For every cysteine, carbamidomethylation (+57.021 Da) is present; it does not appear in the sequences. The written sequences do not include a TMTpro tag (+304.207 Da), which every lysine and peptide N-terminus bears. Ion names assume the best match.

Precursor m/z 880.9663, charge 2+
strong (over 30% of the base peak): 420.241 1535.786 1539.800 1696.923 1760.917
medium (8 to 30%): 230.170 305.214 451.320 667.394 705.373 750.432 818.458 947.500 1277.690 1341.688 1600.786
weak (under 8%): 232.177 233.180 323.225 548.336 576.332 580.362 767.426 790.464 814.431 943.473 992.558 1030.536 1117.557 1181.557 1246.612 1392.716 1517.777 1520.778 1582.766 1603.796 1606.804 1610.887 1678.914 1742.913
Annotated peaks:
ion	m/z
intact tag	305.214
b1	420.241
y1	451.320
a3	548.336
b3	576.332
y2	580.362
y3	667.394
b4	705.373
y4-CH4SO	750.432
a5	790.464
y4	814.431
b5	818.458
y5	943.473
b6	947.500
y6-CH4SO	992.558
b7-CH4SO	1030.536
b8	1181.557
b9-CH4SO	1246.612
y9-CH4SO	1277.690
y9	1341.688
precursor	1760.917
Potential peptides:
#1 N(deam)GVEIEM(ox)SEK [near certain]
Precursor error: +1.2 ppm
From protein: Titin (TTN, A0A9F5I8Y1)
Species: Python bivittatus

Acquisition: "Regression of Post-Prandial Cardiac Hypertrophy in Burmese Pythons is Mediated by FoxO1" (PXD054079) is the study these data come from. Species sampled: Python bivittatus. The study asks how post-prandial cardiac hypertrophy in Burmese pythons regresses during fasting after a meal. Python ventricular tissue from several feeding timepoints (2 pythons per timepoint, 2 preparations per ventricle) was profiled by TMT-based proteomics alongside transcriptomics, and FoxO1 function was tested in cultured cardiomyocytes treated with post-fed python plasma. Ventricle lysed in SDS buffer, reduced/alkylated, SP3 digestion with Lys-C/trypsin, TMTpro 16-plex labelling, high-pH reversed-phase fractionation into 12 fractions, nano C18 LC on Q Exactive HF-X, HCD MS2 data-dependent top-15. Recorded for this sample: material: heart ventricle tissue; mixed: pooled feeding timepoints (TMT multiplex). Digestion of the proteins employed trypsin. Note that the instrument was Q Exactive HF-X. Note that fragments of known charge are reported as if singly charged.